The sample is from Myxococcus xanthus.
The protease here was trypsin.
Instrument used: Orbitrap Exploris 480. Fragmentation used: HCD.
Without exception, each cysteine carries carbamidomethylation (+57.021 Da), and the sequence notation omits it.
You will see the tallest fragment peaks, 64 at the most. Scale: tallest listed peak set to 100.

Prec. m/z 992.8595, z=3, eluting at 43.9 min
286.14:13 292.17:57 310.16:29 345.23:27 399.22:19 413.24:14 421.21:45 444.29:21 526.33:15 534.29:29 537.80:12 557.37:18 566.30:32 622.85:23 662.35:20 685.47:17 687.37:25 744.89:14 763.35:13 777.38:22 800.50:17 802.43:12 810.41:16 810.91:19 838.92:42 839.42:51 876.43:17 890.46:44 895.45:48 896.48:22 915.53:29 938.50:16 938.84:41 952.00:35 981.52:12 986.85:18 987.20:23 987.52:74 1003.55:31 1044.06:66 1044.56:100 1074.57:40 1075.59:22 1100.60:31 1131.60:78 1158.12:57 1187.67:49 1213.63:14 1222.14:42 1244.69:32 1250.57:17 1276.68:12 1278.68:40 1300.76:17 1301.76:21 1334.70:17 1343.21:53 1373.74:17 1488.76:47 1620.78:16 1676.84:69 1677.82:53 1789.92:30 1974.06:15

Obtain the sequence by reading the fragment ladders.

The precursor appears at m/z 992.8595 with charge 3+; its neutral mass is 2975.557 Da.

For the y series, read from the C-terminus and start from water plus a proton (19.018):
y ion 345.23: +326.21 = a gap, left open
y ion 444.29: +99.06 = V
y ion 557.37: +113.08 = L/I
y ion 685.47: +128.10 = K
y ion 800.50: +115.03 = D
y ion 915.53: +115.03 = D
y ion 1044.56: +129.03 = E
y ion 1131.60: +87.04 = S
y ion 1244.69: +113.09 = L/I
y ion 1373.74: +129.05 = E
y ion 1488.76: +115.02 = D
y ion 1789.92: +301.16 = a gap, left open
y ion 1974.06: +184.14 = a gap that fits A + L/I (order open)
MH+ - last y ion: 1002.50 = a gap, left open

b ladder from the N-terminus, baseline proton = 1.007:
b2 292.17: +291.16 = a gap that fits K + Y (order open)
b3 421.21: +129.04 = E
b4 534.29: +113.08 = L/I
b5 662.35: +128.06 = Q
b6 777.38: +115.03 = D
b7 890.46: +113.08 = L/I
b8 1003.55: +113.09 = L/I
b9 1074.57: +71.02 = A
b10 1187.67: +113.10 = L/I
b11 1300.76: +113.09 = L/I

Across the two ladders, b 1300.76 to the complement of y 1488.76: 188.05 = a gap that fits G + M (order open)

Partial sequence: <291.16>ELQDLLALL<188.05>DELSEDDKLV<326.21>. Leu and Ile weigh the same, so both are written L.

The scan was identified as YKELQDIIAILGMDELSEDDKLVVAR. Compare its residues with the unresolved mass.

291.16: YK, 291.158 by calculation
188.05: GM, 188.062 by calculation
326.21: VAR, 326.207 by calculation
Calculated mass 2975.553 Da; observed 2975.557 Da.

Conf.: 99%
Peak annotations:
b2	292.17
y3	345.23
int. DIIA	413.24
b3	421.21
y4	444.29
b4	534.29
b9^2	537.80
y5	557.37
y10^2	566.30
y11^2	622.85
b5	662.35
y6	685.47
y12^2	687.37
y13^2	744.89
b6	777.38
y7	800.50
b14^2	802.43
y14^2	810.41
y14^2 M+1	810.91
y15^2	838.92
y15^2 M+1	839.42
b7	890.46
y16^2	895.45
y8	915.53
y17^2	952.00
precursor-18^3	986.85
precursor-17^3	987.20
y18^2	987.52
b8	1003.55
y19^2	1044.06
y9	1044.56
b9	1074.57
y20^2	1100.60
y10	1131.60
y21^2	1158.12
b10	1187.67
y22-17^2	1213.63
y22^2	1222.14
y11	1244.69
y23^2	1278.68
b11	1300.76
b11 M+1	1301.76
y24-17^2	1334.70
y24^2	1343.21
y12	1373.74
y13	1488.76
y15	1676.84
y16	1789.92
y18	1974.06